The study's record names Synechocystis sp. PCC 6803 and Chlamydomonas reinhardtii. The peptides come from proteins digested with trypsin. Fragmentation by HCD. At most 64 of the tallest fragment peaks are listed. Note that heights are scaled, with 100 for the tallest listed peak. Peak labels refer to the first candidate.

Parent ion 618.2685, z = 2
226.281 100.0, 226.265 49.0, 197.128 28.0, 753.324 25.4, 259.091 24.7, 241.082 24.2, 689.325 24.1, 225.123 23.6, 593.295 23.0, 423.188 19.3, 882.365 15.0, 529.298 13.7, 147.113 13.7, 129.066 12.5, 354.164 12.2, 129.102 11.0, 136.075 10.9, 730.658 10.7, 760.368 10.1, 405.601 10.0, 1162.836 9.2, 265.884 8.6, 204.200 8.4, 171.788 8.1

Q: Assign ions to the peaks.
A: {"y1-H2O+": 129.102, "y1+": 147.113, "a2+": 197.128, "b2+": 225.123, "b3+": 354.164, "y3+": 423.188, "y5-CH4SO+": 529.298, "y5+": 593.295, "y6-CH4SO+": 689.325, "y6+": 753.324, "y7+": 882.365}

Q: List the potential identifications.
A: [-17.0265]-QLEEC[+57.0215]GLM[+15.9949]EK (confidence 99%)

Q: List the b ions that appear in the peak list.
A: b2 and b3.

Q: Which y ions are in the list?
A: y1, y3, y5, y6 and y7.

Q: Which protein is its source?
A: Small ribosomal subunit protein eS19 (CHLRE_02g106600v5, A8I403, Chlamydomonas reinhardtii), residues 110 to 119.

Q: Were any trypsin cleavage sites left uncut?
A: No.